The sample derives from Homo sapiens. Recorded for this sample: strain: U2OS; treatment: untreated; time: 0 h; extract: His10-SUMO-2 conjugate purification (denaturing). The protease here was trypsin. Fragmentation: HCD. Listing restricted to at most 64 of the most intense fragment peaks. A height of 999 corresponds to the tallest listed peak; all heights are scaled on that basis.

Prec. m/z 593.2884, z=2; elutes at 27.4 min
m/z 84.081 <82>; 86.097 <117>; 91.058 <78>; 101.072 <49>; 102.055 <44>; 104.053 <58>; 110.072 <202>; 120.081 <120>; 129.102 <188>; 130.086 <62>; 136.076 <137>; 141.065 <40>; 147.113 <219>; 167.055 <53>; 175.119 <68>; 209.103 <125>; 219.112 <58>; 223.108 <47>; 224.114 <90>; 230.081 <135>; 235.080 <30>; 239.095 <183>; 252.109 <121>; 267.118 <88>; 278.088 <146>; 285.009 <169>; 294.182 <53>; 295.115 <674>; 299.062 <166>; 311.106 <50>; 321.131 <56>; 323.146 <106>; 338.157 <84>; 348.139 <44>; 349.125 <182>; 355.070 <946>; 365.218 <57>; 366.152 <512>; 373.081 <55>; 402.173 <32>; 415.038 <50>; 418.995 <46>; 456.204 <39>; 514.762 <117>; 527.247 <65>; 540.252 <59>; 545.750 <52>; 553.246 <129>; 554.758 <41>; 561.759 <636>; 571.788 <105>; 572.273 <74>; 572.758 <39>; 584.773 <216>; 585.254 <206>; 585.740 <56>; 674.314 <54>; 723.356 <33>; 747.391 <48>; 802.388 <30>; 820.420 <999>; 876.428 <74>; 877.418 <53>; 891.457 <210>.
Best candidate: [+43.0058]-NHAPGATEAFK (almost certain, 99%)
PTMs: carbamylation on the N-terminus
Molecular formula: C51H76N16O17
Precursor error: +4.1 ppm
Cleavages seen: 6 of 10
Taxon: Homo sapiens
Measured neutral mass: 1184.562 Da
Marked peaks: 820.420 y8 | 295.115 b2 | 366.152 b3 | 147.113 y1 | 584.773 parent-NH3 2+ | 891.457 y9 | 110.072 imm. H | 129.102 y1-H2O | 349.125 b3-NH3 | 278.088 b2-NH3 | 209.103 internal HA | 120.081 imm. F | 514.762 y10 2+ | 267.118 a2 | 338.157 a3 | 84.081 imm. K-NH3 | 527.247 internal PGATEA | 130.086 y1-NH3 | 219.112 internal AF | 365.218 y3 | 294.182 y2 | 102.055 imm. E | 348.139 b3-H2O | 402.173 b8-H2O 2+